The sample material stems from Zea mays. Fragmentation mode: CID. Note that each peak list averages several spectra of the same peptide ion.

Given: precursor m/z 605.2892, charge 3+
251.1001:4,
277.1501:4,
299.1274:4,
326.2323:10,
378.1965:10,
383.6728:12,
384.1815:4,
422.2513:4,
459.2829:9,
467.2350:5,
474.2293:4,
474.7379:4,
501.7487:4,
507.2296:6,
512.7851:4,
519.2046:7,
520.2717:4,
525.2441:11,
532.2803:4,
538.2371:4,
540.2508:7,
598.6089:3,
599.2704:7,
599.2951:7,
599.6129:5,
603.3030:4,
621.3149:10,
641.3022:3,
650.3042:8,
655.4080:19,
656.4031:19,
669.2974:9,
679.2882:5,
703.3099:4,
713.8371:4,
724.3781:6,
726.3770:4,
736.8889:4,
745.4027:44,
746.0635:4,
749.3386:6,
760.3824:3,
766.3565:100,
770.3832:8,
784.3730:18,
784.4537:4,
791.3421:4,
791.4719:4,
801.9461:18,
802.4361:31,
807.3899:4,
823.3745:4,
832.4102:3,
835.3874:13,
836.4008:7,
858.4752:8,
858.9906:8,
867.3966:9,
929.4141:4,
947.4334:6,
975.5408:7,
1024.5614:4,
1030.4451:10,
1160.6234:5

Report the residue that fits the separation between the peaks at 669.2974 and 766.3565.
A gap of 97.0591 fits proline (P), residue mass 97.0528.

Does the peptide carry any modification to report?
None.

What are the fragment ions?
y4 at 540.2508; y5 +E at 669.2974; y6 +P at 766.3565; y6++ at 383.6728; y7 +T at 867.3966; y8 +Y at 1030.4451; b4 at 520.2717; b5 +T at 621.3149; b6 +Y at 784.3730; b7 +Y at 947.4334; b7++ at 474.2293; y6-NH3 at 749.3386; y8-NH3++ at 507.2296; b5-H2O at 603.3030; b6-NH3++ at 384.1815; b7-H2O at 929.4141; a2 at 251.1001; precursor-H2O+++ at 599.2951; precursor-NH3+++ at 599.6129; LTY internal at 378.1965; PEYE internal at 519.2046; b7++ 13C at 474.7379

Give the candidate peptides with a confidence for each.
DYKLTYYTPEYETK, confident

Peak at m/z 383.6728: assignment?
The ion y6++ gives the peak at m/z 383.6728; it corresponds to the last 6 residues (PEYETK), charge 2+.

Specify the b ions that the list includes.
b4, b5, b6 and b7.